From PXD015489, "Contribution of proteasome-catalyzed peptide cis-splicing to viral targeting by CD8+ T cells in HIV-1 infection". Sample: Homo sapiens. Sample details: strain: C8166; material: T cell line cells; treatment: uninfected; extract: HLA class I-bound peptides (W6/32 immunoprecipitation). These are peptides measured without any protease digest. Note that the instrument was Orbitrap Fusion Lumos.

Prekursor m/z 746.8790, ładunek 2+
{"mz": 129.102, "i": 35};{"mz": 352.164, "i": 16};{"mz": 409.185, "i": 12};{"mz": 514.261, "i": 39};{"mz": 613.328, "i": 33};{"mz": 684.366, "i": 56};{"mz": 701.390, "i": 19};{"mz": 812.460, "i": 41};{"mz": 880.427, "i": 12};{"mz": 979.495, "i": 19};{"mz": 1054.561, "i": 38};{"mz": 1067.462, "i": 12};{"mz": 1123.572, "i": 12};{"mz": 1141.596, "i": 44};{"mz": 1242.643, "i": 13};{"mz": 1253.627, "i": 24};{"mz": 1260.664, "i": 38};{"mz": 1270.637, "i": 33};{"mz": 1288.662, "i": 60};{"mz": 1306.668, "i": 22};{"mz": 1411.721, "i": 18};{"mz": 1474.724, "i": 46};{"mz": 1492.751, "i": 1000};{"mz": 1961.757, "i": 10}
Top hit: REIDVAKNQSFW (secure)
Modified residues: none | Molecular formula: C67H101N19O20 | Calculated mass: 1491.7470 Da | Mass error: -2.4 ppm | From protein: Structural maintenance of chromosomes protein 5 (SMC5, Q8IY18) | Position in protein: 138-149 | Observed mass: 1491.743 Da
Assigned peaks: 1492.75 is prec, 1288.66 is b(11), 684.37 is b(6), 1141.60 is b(10), 812.46 is b(7), 514.26 is b(4), 1260.66 is a(11), 1054.56 is b(9), 613.33 is b(5), 979.50 is y(8), 352.16 is y(2), 880.43 is y(7), 1123.57 is b(10)-H2O